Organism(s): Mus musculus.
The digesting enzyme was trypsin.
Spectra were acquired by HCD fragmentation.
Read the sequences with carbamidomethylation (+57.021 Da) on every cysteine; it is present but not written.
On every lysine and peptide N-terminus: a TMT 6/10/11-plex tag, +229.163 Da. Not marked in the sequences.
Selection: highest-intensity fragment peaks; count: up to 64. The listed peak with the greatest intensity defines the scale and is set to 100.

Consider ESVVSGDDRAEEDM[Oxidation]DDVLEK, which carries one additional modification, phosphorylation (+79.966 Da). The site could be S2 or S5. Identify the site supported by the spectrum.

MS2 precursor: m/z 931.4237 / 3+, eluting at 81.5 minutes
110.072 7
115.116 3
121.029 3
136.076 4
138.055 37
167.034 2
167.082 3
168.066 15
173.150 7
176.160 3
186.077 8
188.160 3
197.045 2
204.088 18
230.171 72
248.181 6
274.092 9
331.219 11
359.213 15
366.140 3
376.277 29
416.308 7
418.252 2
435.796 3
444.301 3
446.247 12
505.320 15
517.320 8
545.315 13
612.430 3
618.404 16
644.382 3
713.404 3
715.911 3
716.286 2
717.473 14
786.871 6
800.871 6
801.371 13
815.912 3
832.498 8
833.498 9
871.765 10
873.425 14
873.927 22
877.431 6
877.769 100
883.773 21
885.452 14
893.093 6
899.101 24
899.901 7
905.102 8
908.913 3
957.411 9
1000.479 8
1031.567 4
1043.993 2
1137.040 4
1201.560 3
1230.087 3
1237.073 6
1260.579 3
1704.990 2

Agreement with b2 at 446.247, b3 at 545.315 and b4 at 644.382 is found for S5 but not for S2. The modification lies on S5, hence ESVVS[Phospho]GDDRAEEDM[Oxidation]DDVLEK.

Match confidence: 99%
Annotation: 230.171 cleaved tag, 331.219 a1, 359.213 b1, 376.277 y1, 418.252 a2, 446.247 b2, 505.320 y2, 517.320 a3, 545.315 b3, 618.404 y3, 644.382 b4, 713.404 b5-H3PO4, 717.473 y4, 800.871 b13-H3PO4^2, 832.498 y5, 885.452 b7-H3PO4, 1000.479 b8-H3PO4